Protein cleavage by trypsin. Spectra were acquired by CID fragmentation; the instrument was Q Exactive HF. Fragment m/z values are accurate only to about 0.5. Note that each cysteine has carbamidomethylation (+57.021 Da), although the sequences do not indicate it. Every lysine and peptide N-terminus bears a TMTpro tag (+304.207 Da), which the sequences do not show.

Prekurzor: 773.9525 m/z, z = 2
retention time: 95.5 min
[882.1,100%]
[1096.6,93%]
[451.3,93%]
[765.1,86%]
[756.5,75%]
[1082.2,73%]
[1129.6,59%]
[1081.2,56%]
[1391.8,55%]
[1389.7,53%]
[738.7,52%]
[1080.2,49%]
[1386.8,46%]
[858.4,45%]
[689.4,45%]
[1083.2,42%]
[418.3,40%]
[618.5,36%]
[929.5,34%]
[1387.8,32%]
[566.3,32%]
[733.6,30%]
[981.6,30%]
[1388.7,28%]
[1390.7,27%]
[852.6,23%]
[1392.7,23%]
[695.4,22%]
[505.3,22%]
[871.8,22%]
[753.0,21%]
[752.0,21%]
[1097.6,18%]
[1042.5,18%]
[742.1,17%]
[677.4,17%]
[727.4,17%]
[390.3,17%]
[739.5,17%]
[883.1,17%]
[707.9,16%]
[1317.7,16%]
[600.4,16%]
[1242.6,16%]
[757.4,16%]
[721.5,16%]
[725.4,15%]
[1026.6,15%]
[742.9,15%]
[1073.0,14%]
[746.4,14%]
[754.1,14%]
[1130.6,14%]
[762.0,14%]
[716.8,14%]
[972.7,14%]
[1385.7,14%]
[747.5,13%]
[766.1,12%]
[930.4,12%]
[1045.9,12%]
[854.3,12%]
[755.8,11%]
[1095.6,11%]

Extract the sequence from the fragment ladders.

From precursor m/z 773.9525 and charge 2+, the neutral mass comes to 1545.890 Da.

y-ion ladder, read starting at the C-terminus, from H2O plus a proton (19.018):
y1 451.3: +432.3 = K(+304.21)
y2 566.3: +115.0 = D
y3 695.4: +129.1 = E
y4 858.4: +163.0 = Y
y5 929.5: +71.1 = A
y6 1042.5: +113.0 = L/I
y7 1129.6: +87.1 = S
Step from the final y ion to the whole peptide (MH+): 417.3 = L/I with the terminal +304.21

b ladder, starting at 1.007 for a proton, read from the N-terminus:
b1 418.3: +417.3 = L/I with the terminal +304.21
b2 505.3: +87.0 = S
b3 618.5: +113.2 = L/I
b4 689.4: +70.9 = A
b5 852.6: +163.2 = Y
b6 981.6: +129.0 = E
b7 1096.6: +115.0 = D
Last b ion to MH+ minus water: 432.3 = K(+304.21)

For the matched peptide, LSLAYEDK, the calculated mass is 1545.890 Da. The masses do not tell L from I, so that choice is not read from the ladders.

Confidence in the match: secure
Peak labels: 451.3 -> y1 | 566.3 -> y2 | 695.4 -> y3 | 858.4 -> y4 | 929.5 -> y5 | 1042.5 -> y6 | 1129.6 -> y7 | 418.3 -> b1 | 505.3 -> b2 | 618.5 -> b3 | 689.4 -> b4 | 852.6 -> b5 | 981.6 -> b6 | 1096.6 -> b7 | 677.4 -> y3-H2O | 600.4 -> b3-H2O | 390.3 -> a1 | 765.1 -> precursor-H2O 2+ | 930.4 -> y5 isotope | 1097.6 -> b7 isotope | 1130.6 -> y7 isotope